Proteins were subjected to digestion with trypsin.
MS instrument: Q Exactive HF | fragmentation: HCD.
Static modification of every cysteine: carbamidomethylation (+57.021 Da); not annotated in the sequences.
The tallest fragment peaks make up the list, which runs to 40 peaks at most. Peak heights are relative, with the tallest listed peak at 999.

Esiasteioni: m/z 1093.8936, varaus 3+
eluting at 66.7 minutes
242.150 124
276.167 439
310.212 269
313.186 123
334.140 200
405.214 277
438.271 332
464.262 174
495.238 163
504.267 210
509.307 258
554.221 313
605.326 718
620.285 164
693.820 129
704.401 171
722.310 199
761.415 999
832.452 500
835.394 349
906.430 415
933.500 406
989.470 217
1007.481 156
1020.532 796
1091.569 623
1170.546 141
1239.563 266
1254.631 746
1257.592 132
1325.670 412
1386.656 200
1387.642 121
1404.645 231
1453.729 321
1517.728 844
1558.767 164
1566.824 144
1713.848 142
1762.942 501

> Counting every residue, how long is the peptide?
The peptide has 31 residues.

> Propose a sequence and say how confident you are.
* HTDEAPALATYSFLPVIQAYASTAGVTVETR (confident, 99%)

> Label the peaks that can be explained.
242.15,IQ internal
276.17,y2
310.21,LPV internal
313.19,IQA internal
405.21,y3
438.27,PVIQ internal
495.24,b10-H2O 2+
509.31,PVIQA internal
554.22,b5
605.33,y5
620.29,b12-H2O 2+
693.82,b13-H2O 2+
704.40,y6
722.31,b7
761.42,y7
832.45,y8
835.39,b8
906.43,b9
933.50,y9
989.47,b10-H2O
1007.48,b10
1020.53,y10
1091.57,y11
1170.55,b11
1239.56,b12-H2O
1254.63,y12
1325.67,y13
1404.65,b13
1453.73,y14
1517.73,b14
1566.82,y15
1713.85,b16
1762.94,y17

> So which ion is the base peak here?
m/z 761.415 is y7: the last 7 residues (GVTVETR), charge 1+.

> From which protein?
Isocitrate dehydrogenase [NADP] (OGH68_02870, A0ABY6I0M4), residues 10 to 40.

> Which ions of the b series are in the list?
b5, b7, b8, b9, b10, b11, b13, b14 and b16.